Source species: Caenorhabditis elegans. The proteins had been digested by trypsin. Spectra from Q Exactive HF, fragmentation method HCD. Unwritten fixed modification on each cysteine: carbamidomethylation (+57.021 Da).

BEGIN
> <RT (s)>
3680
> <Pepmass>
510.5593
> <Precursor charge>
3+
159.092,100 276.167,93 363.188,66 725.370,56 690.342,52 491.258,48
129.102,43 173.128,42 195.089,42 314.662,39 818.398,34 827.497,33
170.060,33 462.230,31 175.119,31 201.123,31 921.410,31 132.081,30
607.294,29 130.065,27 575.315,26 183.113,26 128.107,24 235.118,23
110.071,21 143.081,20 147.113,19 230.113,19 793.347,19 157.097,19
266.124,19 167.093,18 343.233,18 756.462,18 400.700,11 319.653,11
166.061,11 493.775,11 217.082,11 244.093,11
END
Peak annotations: 175.119 y1 +R | 276.167 y2 +T | 491.258 y4 +NT | 314.662 y5 2+ +H | 725.370 y6 +P | 363.188 y6 2+ | 110.071 imm. H | 159.092 imm. W
Ranked matches:
  WTDTDADPHNTTR - 90%
Mods: none
Elemental formula: C63H92N20O25
Error: +1.2 ppm
Intensity explained: 36%
Bond coverage: 5 of 12
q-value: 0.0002
Measured neutral mass: 1528.656 Da
Order not fixed by the main ion series: W1-D7, N10-T11
Probable second peptide in the scan: GHAATQLPVK, charge 2, m/z 511.29; its peaks: 147.113 y1 | 195.089 b2 | 266.124 b3 | 343.233 y3 | 756.462 y7 | 827.497 y8